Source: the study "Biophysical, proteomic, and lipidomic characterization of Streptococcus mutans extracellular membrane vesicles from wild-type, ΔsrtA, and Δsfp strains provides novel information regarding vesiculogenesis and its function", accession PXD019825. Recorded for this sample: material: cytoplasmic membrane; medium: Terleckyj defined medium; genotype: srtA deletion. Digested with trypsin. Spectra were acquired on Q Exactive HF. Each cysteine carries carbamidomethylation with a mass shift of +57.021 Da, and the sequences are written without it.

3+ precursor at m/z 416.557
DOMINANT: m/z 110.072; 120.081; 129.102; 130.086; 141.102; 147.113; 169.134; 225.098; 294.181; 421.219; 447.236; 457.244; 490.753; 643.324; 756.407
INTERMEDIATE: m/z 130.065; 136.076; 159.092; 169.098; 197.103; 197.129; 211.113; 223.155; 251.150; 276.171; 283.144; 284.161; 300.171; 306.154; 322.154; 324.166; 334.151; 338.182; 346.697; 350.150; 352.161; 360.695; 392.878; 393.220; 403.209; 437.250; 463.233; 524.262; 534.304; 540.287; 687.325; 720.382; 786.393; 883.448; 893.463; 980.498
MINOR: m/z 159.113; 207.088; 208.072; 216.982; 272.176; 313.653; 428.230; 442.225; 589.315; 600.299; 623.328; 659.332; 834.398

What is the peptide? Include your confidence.
APVSHIWYFK
Probability: 99%

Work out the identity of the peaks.
imm H (110.07), imm F (120.08), y1-H2O+ (129.10), y1-NH3+ (130.09), imm Y (136.08), a2+ (141.10), y1+ (147.11), imm W (159.09), b2+ (169.10), internal PV-CO (169.13), internal SH-CO (197.10), internal PV (197.13), internal SH-H2O (207.09), internal HI-CO (223.16), internal SH (225.10), internal HI (251.15), internal IW-CO (272.18), y2-H2O+ (276.17), internal PVS (284.16), y2+ (294.18), internal IW (300.17), internal VSH-H2O (306.15), y4-NH3++ (313.65), internal WY-CO (322.15), internal VSH (324.17), internal SHI (338.18), internal WY (350.15), y9+++ (392.88), internal PVSH (421.22), internal VSHI (437.25), y6++ (447.24), y3+ (457.24), internal IWY (463.23), y7++ (490.75), internal SHIW (524.26), internal PVSHI (534.30), y8++ (540.29), y4+ (643.32), internal PVSHIW (720.38), y5+ (756.41), y6+ (893.46), y7+ (980.50)